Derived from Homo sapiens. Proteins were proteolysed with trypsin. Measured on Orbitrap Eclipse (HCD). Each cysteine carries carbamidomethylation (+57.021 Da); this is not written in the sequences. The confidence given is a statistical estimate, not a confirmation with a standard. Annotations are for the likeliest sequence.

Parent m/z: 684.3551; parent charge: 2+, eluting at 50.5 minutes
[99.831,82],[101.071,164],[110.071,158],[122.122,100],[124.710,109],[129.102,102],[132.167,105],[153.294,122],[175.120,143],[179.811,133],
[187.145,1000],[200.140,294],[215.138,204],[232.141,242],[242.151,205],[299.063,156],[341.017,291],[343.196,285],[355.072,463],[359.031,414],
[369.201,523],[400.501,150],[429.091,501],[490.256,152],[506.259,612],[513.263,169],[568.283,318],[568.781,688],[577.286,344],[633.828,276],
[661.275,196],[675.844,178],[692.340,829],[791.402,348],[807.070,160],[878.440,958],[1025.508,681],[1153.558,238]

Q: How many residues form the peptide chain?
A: 11 residues long.

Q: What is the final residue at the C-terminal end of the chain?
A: R (arginine).

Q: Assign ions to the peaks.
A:
  175.120 y1 +R
  232.141 y2 +G
  369.201 y3 +H
  506.259 y4 +H
  692.340 y5 +W
  791.402 y6 +V
  878.440 y7 +S
  1025.508 y8 +F
  513.263 y8 2+
  1153.558 y9 +Q
  577.286 y9 2+
  633.828 y10 2+ +L
  215.138 b2 +TL
  343.196 b3 +Q
  490.256 b4 +F
  568.781 b9 2+
  568.283 y9-H2O 2+
  187.145 a2
  675.844 precursor-NH3 2+
  242.151 LQ internal
  101.071 imm Q
  110.071 imm H

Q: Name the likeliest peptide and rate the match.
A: TLQFSVWHHGR
Match confidence: near certain
Competing matches: -

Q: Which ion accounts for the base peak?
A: Assignment for m/z 187.145: a2, i.e. the first 2 residues (TL), charge 1+, minus CO.

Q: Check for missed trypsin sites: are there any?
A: No site was missed.

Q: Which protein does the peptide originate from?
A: Synaptotagmin-like protein 4 (SYTL4, Q96C24), residues 441 to 451.

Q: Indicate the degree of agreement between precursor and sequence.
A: m/z calculated: 684.3520. Resulting error: +4.5 ppm.